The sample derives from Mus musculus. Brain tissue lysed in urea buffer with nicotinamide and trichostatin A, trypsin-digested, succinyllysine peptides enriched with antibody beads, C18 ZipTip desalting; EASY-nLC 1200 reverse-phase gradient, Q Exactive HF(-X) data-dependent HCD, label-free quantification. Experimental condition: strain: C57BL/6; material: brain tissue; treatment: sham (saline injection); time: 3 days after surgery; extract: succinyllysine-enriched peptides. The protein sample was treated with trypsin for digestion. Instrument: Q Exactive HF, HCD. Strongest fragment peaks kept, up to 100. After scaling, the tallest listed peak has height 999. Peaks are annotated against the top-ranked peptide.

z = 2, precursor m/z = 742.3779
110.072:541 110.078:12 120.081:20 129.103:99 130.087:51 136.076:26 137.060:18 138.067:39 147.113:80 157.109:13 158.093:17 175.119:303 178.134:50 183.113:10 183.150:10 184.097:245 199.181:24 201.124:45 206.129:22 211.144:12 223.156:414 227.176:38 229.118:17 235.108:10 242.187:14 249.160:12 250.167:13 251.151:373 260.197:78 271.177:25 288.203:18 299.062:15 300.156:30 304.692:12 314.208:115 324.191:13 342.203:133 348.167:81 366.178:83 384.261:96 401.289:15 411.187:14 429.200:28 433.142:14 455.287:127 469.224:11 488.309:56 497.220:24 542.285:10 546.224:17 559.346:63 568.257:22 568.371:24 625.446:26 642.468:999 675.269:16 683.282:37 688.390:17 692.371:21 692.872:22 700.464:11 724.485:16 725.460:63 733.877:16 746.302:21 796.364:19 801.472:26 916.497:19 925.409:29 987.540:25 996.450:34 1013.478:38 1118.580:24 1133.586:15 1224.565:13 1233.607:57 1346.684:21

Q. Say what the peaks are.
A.
147.113 y1
260.197 y2
488.309 y3
559.346 y4
688.390 y5
801.472 y6
916.497 y7
987.540 y8
1118.580 y9
1233.607 y10
1346.684 y11
251.151 b2
366.178 b3
497.220 b4
568.257 b5
683.282 b6
796.364 b7
925.409 b8
996.450 b9
1224.565 b10
129.103 y1-H2O
130.087 y1-NH3
242.187 y2-H2O
348.167 b3-H2O
223.156 a2
469.224 a4
201.124 internal LD-CO
229.118 internal LD
300.156 internal AK(+100.02)
314.208 internal K(+100.02)L-CO
342.203 internal K(+100.02)L
411.187 internal EAK(+100.02)-H2O
429.200 internal EAK(+100.02)
433.142 internal DMAD
542.285 internal LEAK(+100.02)
110.072 immonium H

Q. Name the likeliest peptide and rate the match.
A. HLDMADLEAK(+100.02)LK (very strong, 99%)

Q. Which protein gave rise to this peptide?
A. 2-amino-3-ketobutyrate coenzyme A ligase, mitochondrial (Gcat, O88986), residues 175 to 186.